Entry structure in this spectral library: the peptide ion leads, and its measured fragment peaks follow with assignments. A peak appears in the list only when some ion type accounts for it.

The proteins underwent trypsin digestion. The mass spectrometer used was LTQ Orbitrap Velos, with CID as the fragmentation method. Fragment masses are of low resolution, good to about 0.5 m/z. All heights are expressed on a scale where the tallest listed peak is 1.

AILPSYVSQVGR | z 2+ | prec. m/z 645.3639
[232.1,0.017] [y2]
[298.2,0.063] [b3]
[331.3,0.026] [y3]
[459.3,0.016] [y4]
[487.9,0.033] [y9-H2O^2]
[496.9,1.000] [y9^2]
[546.3,0.092] [y5]
[553.4,0.545] [y10^2]
[744.4,0.058] [b7]
[745.5,0.013] [b7 13C]
[808.6,0.037] [y7]
[809.6,0.011] [y7 13C]
[831.6,0.021] [b8]
[895.6,0.030] [y8]
[959.6,0.026] [b9]
[992.6,0.705] [y9]
[993.6,0.201] [y9 13C]
[1058.6,0.049] [b10]
[1059.7,0.026] [b10 13C]
[1105.7,0.062] [y10]
[1106.8,0.027] [y10 13C]
Certainty: almost certain, 99%

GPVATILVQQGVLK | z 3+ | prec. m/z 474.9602
[260.2,0.137] [y2]
[359.2,0.162] [y3]
[376.3,0.791] [b8^2]
[386.2,0.637] [y7^2]
[416.3,0.310] [y4]
[417.1,0.120] [y4 13C]
[426.2,0.172] [b5]
[499.3,0.166] [y9^2]
[521.3,0.174] [b6-H2O]
[539.3,0.286] [b6]
[544.3,0.366] [y5]
[582.5,0.394] [b12^2]
[585.4,0.121] [y11^2]
[652.4,0.900] [b7]
[653.5,0.109] [b7 13C]
[672.4,1.000] [y6]
[673.4,0.243] [y6 13C]
[751.5,0.247] [b8]
[771.5,0.317] [y7]
Certainty: almost certain, 99%